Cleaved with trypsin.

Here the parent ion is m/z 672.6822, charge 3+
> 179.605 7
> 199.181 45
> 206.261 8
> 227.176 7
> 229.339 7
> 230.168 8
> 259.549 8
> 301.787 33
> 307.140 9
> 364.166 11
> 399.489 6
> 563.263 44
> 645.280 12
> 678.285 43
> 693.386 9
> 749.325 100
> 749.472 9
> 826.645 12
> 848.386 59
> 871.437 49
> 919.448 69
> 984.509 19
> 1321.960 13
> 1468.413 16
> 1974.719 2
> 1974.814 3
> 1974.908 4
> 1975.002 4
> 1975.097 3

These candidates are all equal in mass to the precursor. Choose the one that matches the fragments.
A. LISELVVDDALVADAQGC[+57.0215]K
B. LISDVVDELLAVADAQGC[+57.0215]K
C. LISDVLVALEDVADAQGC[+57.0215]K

LISDVVDELLAVADAQGC[+57.0215]K, option B.

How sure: 99%
Identified fragments: y7+ at 749.325; y9+ at 919.448; y8+ at 848.386; b8+ at 871.437; a2+ at 199.181; y5+ at 563.263; y6+ at 678.285; b9+ at 984.509; y3+ at 364.166; y2+ at 307.140; b2+ at 227.176